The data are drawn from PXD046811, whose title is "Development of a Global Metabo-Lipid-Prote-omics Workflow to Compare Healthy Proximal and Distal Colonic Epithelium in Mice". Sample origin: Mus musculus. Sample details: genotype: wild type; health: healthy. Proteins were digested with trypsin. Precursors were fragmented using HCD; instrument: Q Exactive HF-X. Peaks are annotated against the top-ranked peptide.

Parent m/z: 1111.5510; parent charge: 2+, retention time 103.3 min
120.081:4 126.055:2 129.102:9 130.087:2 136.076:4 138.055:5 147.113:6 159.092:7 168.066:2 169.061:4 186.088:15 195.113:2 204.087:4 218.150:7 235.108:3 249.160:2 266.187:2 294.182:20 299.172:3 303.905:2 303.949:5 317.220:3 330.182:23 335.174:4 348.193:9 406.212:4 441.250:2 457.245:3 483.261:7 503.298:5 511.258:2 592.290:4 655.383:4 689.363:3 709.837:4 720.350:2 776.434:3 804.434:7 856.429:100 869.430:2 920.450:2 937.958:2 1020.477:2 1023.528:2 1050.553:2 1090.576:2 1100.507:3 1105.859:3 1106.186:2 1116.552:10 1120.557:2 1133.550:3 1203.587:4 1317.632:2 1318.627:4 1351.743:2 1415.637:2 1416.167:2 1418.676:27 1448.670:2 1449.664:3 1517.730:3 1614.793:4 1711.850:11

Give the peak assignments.
m/z 147.113: y1
m/z 335.174: y3
m/z 406.212: y4
m/z 592.290: y5
m/z 720.350: y6
m/z 1418.676: y13
m/z 709.837: y13++
m/z 1517.730: y14
m/z 1614.793: y15
m/z 1711.850: y16
m/z 856.429: y16++
m/z 937.958: y17++
m/z 235.108: b2
m/z 348.193: b3
m/z 511.258: b4
m/z 804.434: b7
m/z 129.102: y1-H2O
m/z 130.087: y1-NH3
m/z 330.182: b3-H2O
m/z 483.261: a4
m/z 776.434: a7
m/z 195.113: int. PP
m/z 294.182: int. PPV
m/z 457.245: int. YPPV
m/z 120.081: Imm-F
m/z 136.076: Imm-Y
m/z 159.092: Imm-W

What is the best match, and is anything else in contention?
FSLYPPVPGQESSLQWAGMK
Confidence: secure, 99%
Alternative assignments: nothing close
Looks chimeric with: GQLSDDEKFLFVDKNFMNSPMAQADWVAK (3+), giving b2 186.088, y2 218.150, b3 299.172, y3 317.220, y4 503.298, y6 689.363, y10 1116.552, b10 1133.550, y11 1203.587, y12 1317.632, y13 1448.670